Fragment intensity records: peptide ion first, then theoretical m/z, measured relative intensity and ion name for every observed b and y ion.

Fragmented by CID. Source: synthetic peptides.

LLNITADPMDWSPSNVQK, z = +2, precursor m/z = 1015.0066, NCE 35
1. 341.2183|8.50 "b3"
2. 374.2398|1.81 "y3"
3. 454.3024|8.01 "b4"
4. 488.2827|2.10 "y4"
5. 555.3501|5.88 "b5"
6. 575.3148|2.41 "y5"
7. 596.2768|0.57 "y10(2+)"
8. 626.3872|9.76 "b6"
9. 644.8032|1.75 "y11(2+)"
10. 672.3675|53.52 "y6"
11. 741.4141|37.43 "b7"
12. 759.3995|51.46 "y7"
13. 788.3590|2.50 "y14(2+)"
14. 838.4669|1.03 "b8"
15. 844.9011|2.29 "y15(2+)"
16. 901.9225|14.94 "y16(2+)"
17. 945.4789|22.01 "y8"
18. 958.4645|1.43 "y17(2+)"
19. 969.5074|6.74 "b9"
20. 1060.5059|13.89 "y9"
21. 1084.5343|9.17 "b10"
22. 1191.5463|2.90 "y10"
23. 1270.6136|23.95 "b11"
24. 1288.5990|100.00 "y11"
25. 1357.6456|26.49 "b12"
26. 1403.6260|48.07 "y12"
27. 1454.6985|0.27 "b13"
28. 1474.6631|23.36 "y13"
29. 1541.7305|1.64 "b14"
30. 1575.7108|28.17 "y14"
31. 1655.7734|2.03 "b15"
32. 1688.7948|2.72 "y15"
33. 1754.8418|6.76 "b16"
34. 1802.8378|0.33 "y16"
35. 1882.9004|3.93 "b17"

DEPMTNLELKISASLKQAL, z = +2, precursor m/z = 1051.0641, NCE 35
1. 331.1976|2.04 "y3"
2. 342.1296|1.77 "b3"
3. 459.2926|10.94 "y4"
4. 473.1701|1.04 "b4"
5. 572.3766|7.33 "y5"
6. 574.2177|2.52 "b5"
7. 586.2868|2.89 "b10(2+)"
8. 586.3741|2.89 "y11(2+)"
9. 659.4086|10.41 "y6"
10. 686.3448|13.22 "b12(2+)"
11. 688.2607|3.17 "b6"
12. 707.4374|0.71 "y13(2+)"
13. 721.8634|1.57 "b13(2+)"
14. 730.4457|9.66 "y7"
15. 764.4589|6.13 "y14(2+)"
16. 765.3795|4.96 "b14(2+)"
17. 801.3447|9.99 "b7"
18. 814.9827|8.61 "y15(2+)"
19. 817.4778|23.16 "y8"
20. 821.9214|2.15 "b15(2+)"
21. 880.5029|7.28 "y16(2+)"
22. 885.9689|4.35 "b16(2+)"
23. 929.0294|100.00 "y17(2+)"
24. 930.3873|31.20 "b8"
25. 930.5618|31.20 "y9"
26. 949.9982|60.69 "b17(2+)"
27. 985.5168|42.02 "b18(2+)"
28. 993.5507|48.71 "y18(2+)"
29. 1058.6569|11.00 "y10"
30. 1171.5664|26.61 "b10"
31. 1171.7408|26.61 "y11"
32. 1284.6504|33.67 "b11"
33. 1300.7834|17.69 "y12"
34. 1371.6825|11.42 "b12"
35. 1413.8676|11.52 "y13"
36. 1442.7196|9.49 "b13"
37. 1527.9105|10.36 "y14"
38. 1529.7516|5.70 "b14"
39. 1628.9581|5.03 "y15"
40. 1642.8357|11.46 "b15"
41. 1759.9987|0.90 "y16"
42. 1770.9307|13.22 "b16"
43. 1857.0514|1.14 "y17"
44. 1898.9891|0.06 "b17"

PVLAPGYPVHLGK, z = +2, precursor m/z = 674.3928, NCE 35
1. 197.1284|4.70 "b2"
2. 204.1343|0.54 "y2"
3. 310.2125|14.49 "b3"
4. 317.2183|1.13 "y3"
5. 381.2496|24.73 "b4"
6. 407.2345|0.73 "y7(2+)"
7. 454.2773|2.33 "y4"
8. 478.3024|1.95 "b5"
9. 484.2716|16.65 "y9(2+)"
10. 516.2873|0.74 "b10(2+)"
11. 519.7902|2.22 "y10(2+)"
12. 535.3239|1.19 "b6"
13. 553.3456|1.68 "y5"
14. 572.8293|1.86 "b11(2+)"
15. 576.3322|8.76 "y11(2+)"
16. 601.3400|3.41 "b12(2+)"
17. 625.8664|2.06 "y12(2+)"
18. 650.3984|12.21 "y6"
19. 698.3872|6.65 "b7"
20. 795.4399|0.53 "b8"
21. 813.4617|2.09 "y7"
22. 870.4832|4.90 "y8"
23. 894.5084|2.16 "b9"
24. 967.5359|100.00 "y9"
25. 1031.5673|1.58 "b10"
26. 1038.5731|17.71 "y10"
27. 1144.6514|4.32 "b11"
28. 1151.6571|11.06 "y11"
29. 1201.6729|2.80 "b12"
30. 1250.7256|0.83 "y12"

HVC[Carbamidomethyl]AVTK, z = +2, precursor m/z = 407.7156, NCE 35
1. 147.1128|31.45 "y1"
2. 237.1346|49.93 "b2"
3. 248.1605|27.83 "y2"
4. 284.1390|25.32 "b5(2+)"
5. 334.6629|14.82 "b6(2+)"
6. 339.1862|15.98 "y6(2+)"
7. 347.2289|21.40 "y3"
8. 397.1653|35.57 "b3"
9. 418.2660|15.04 "y4"
10. 468.2024|12.44 "b4"
11. 567.2708|48.41 "b5"
12. 578.2966|100.00 "y5"
13. 668.3185|20.79 "b6"
14. 677.3651|60.16 "y6"

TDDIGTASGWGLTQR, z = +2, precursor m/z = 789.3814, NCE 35
1. 303.1775|5.07 "y2"
2. 332.1089|19.38 "b3"
3. 404.2252|33.06 "y3"
4. 409.2194|0.43 "y7(2+)"
5. 445.1929|11.82 "b4"
6. 452.7354|1.17 "y8(2+)"
7. 488.2540|0.39 "y9(2+)"
8. 502.2144|5.82 "b5"
9. 517.3093|13.01 "y4"
10. 567.2885|8.75 "y11(2+)"
11. 574.3307|83.54 "y5"
12. 603.2620|12.68 "b6"
13. 623.8306|12.81 "y12(2+)"
14. 674.2991|29.79 "b7"
15. 681.3441|11.80 "y13(2+)"
16. 738.8575|1.86 "y14(2+)"
17. 760.4100|26.71 "y6"
18. 761.3312|27.15 "b8"
19. 817.4315|65.92 "y7"
20. 818.3527|16.08 "b9"
21. 904.4636|100.00 "y8"
22. 975.5007|50.83 "y9"
23. 1004.4319|34.57 "b10"
24. 1061.4534|6.66 "b11"
25. 1076.5483|26.32 "y10"
26. 1133.5698|85.94 "y11"
27. 1174.5375|23.05 "b12"
28. 1246.6538|5.33 "y12"
29. 1275.5852|6.96 "b13"
30. 1361.6808|1.12 "y13"
31. 1403.6438|5.78 "b14"
32. 1476.7078|0.15 "y14"

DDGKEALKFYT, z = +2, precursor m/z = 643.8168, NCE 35
1. 231.0612|3.70 "b2"
2. 273.1137|0.10 "b5(2+)"
3. 283.1288|33.03 "y2"
4. 288.0826|0.84 "b3"
5. 365.1743|0.16 "b7(2+)"
6. 416.1776|4.23 "b4"
7. 429.2218|0.71 "b8(2+)"
8. 430.1973|5.34 "y3"
9. 436.2316|1.37 "y7(2+)"
10. 500.2791|5.35 "y8(2+)"
11. 502.7560|7.35 "b9(2+)"
12. 528.7899|100.00 "y9(2+)"
13. 545.2202|13.45 "b5"
14. 558.2922|29.44 "y4"
15. 584.2877|41.38 "b10(2+)"
16. 586.3033|53.47 "y10(2+)"
17. 616.2573|14.61 "b6"
18. 671.3763|12.26 "y5"
19. 729.3414|46.97 "b7"
20. 742.4134|20.07 "y6"
21. 857.4363|35.60 "b8"
22. 871.4560|31.23 "y7"
23. 999.5510|0.82 "y8"
24. 1004.5048|27.44 "b9"
25. 1056.5724|1.73 "y9"
26. 1167.5681|5.56 "b10"
27. 1171.5994|0.14 "y10"

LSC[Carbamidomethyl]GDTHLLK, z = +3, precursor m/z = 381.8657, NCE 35
1. 147.1128|4.57 "y1"
2. 187.1441|0.22 "y3(2+)"
3. 201.1234|19.96 "b2"
4. 255.6736|1.67 "y4(2+)"
5. 260.1969|4.42 "y2"
6. 306.1974|67.43 "y5(2+)"
7. 361.1540|3.27 "b3"
8. 363.7109|1.65 "y6(2+)"
9. 373.2809|14.07 "y3"
10. 392.2216|10.46 "y7(2+)"
11. 418.1755|0.38 "b4"
12. 442.7002|2.55 "b8(2+)"
13. 472.2369|100.00 "y8(2+)"
14. 499.2422|3.19 "b9(2+)"
15. 510.3398|1.57 "y4"
16. 515.7529|86.87 "y9(2+)"
17. 533.2025|15.05 "b5"
18. 611.3875|1.92 "y5"
19. 634.2501|0.48 "b6"
20. 726.4145|1.13 "y6"
21. 771.3090|0.95 "b7"
22. 783.4359|5.09 "y7"
23. 884.3931|1.98 "b8"

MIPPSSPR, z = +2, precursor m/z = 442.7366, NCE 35
1. 175.1190|2.68 "y1"
2. 245.1318|6.86 "b2"
3. 272.1479|1.33 "y5(2+)"
4. 272.1717|1.33 "y2"
5. 320.6743|100.00 "y6(2+)"
6. 342.1846|5.81 "b3"
7. 359.2037|0.41 "y3"
8. 377.2163|1.10 "y7(2+)"
9. 446.2358|0.09 "y4"
10. 526.2694|1.13 "b5"
11. 543.2885|1.61 "y5"
12. 613.3014|3.49 "b6"
13. 640.3413|15.72 "y6"
14. 710.3542|1.55 "b7"
15. 753.4254|0.35 "y7"

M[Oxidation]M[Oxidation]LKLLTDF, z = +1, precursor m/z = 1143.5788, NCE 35
1. 382.1609|0.66 "y3"
2. 408.1621|19.81 "b3"
3. 495.2449|1.18 "y4"
4. 536.2571|14.15 "b4"
5. 608.3290|2.51 "y5"
6. 649.3412|35.89 "b5"
7. 736.4240|26.88 "y6"
8. 762.4252|63.87 "b6"
9. 849.5081|22.30 "y7"
10. 863.4729|27.66 "b7"
11. 978.4999|100.00 "b8"
12. 996.5435|22.20 "y8"

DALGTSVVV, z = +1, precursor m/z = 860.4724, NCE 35
1. 300.1554|0.44 "b3"
2. 316.2231|0.26 "y3"
3. 357.1768|0.63 "b4"
4. 403.2551|0.60 "y4"
5. 458.2245|4.92 "b5"
6. 504.3028|1.12 "y5"
7. 545.2566|4.20 "b6"
8. 561.3243|3.74 "y6"
9. 644.3250|51.56 "b7"
10. 674.4083|8.44 "y7"
11. 743.3934|100.00 "b8"

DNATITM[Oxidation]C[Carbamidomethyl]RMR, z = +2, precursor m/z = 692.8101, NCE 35
1. 230.0771|1.46 "b2"
2. 301.1143|1.11 "b3"
3. 306.1594|2.46 "y2"
4. 385.1669|2.01 "y5(2+)"
5. 402.1619|7.19 "b4"
6. 435.6908|0.45 "y6(2+)"
7. 462.2606|0.91 "y3"
8. 492.2328|1.50 "y7(2+)"
9. 515.2460|5.60 "b5"
10. 540.2341|0.83 "b9(2+)"
11. 542.7567|1.29 "y8(2+)"
12. 578.2752|3.61 "y9(2+)"
13. 605.7543|4.37 "b10(2+)"
14. 616.2937|6.41 "b6"
15. 622.2912|2.09 "y4"
16. 635.2967|100.00 "y10(2+)"
17. 763.3291|1.06 "b7"
18. 769.3266|0.73 "y5"
19. 870.3743|0.57 "y6"
20. 923.3597|0.59 "b8"
21. 983.4583|0.52 "y7"
22. 1079.4608|1.79 "b9"
23. 1084.5060|1.49 "y8"
24. 1155.5431|0.46 "y9"
25. 1210.5013|3.31 "b10"
26. 1269.5861|0.07 "y10"

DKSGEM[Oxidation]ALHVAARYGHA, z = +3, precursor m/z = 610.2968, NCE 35
1. 224.1030|1.43 "y4(2+)"
2. 227.1139|4.64 "y2"
3. 244.1292|8.32 "b2"
4. 259.1163|2.12 "b5(2+)"
5. 284.1353|3.72 "y3"
6. 302.1535|2.06 "y5(2+)"
7. 331.1612|4.35 "b3"
8. 368.1525|2.24 "b7(2+)"
9. 373.1906|3.33 "y7(2+)"
10. 388.1827|2.91 "b4"
11. 447.1987|5.97 "y4"
12. 491.2543|10.65 "y9(2+)"
13. 493.2240|22.80 "b9(2+)"
14. 517.2253|10.17 "b5"
15. 542.7582|23.66 "b10(2+)"
16. 578.2768|42.24 "b11(2+)"
17. 583.3149|39.52 "y11(2+)"
18. 603.2997|10.32 "y5"
19. 656.8326|9.19 "y12(2+)"
20. 664.2607|12.74 "b6"
21. 674.3369|11.00 "y6"
22. 691.8459|6.20 "b13(2+)"
23. 721.3539|6.23 "y13(2+)"
24. 735.2978|7.67 "b7"
25. 745.3740|29.04 "y7"
26. 749.8646|23.39 "y14(2+)"
27. 773.3776|5.99 "b14(2+)"
28. 793.3806|100.00 "y15(2+)"
29. 844.4424|18.84 "y8"
30. 848.3818|7.27 "b8"
31. 857.4281|2.76 "y16(2+)"
32. 870.4177|13.44 "b16(2+)"
33. 981.5013|4.88 "y9"
34. 985.4407|2.04 "b9"
35. 1084.5092|0.25 "b10"
36. 1094.5853|0.46 "y10"
37. 1165.6226|0.34 "y11"
38. 1382.6846|0.10 "b13"